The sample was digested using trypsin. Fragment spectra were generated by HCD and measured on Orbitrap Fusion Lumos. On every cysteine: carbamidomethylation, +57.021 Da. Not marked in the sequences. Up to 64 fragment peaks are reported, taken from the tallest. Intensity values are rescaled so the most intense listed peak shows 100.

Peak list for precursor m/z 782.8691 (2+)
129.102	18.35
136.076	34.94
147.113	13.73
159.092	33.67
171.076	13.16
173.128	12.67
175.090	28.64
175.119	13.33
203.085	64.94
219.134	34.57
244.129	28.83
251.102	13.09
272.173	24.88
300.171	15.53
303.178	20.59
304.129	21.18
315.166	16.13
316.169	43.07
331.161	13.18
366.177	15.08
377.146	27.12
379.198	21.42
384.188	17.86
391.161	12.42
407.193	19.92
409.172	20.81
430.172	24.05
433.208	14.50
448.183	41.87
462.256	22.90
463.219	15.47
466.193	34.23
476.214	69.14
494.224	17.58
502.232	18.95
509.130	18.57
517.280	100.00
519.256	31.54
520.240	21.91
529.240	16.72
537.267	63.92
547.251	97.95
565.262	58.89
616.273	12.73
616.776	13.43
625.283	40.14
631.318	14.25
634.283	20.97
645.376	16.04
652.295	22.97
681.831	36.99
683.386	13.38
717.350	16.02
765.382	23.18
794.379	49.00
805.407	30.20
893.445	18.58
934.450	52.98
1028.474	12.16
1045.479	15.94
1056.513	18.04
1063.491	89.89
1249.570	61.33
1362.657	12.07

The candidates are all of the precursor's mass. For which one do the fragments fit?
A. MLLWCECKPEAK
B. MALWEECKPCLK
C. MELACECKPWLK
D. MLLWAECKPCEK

MALWEECKPCLK (B).

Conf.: firm
Fragment matches:
* 517.280 = y4
* 1063.491 = y8
* 203.085 = b2
* 1249.570 = y9
* 934.450 = y7
* 316.169 = b3
* 625.283 = y9^2+
* 681.831 = y10^2+
* 159.092 = immonium W
* 805.407 = y6
* 175.090 = a2
* 129.102 = y1-18
* 645.376 = y5
* 717.350 = y11^2+
* 1045.479 = y8-18
* 147.113 = y1
* 616.776 = y9-17^2+
* 1362.657 = y10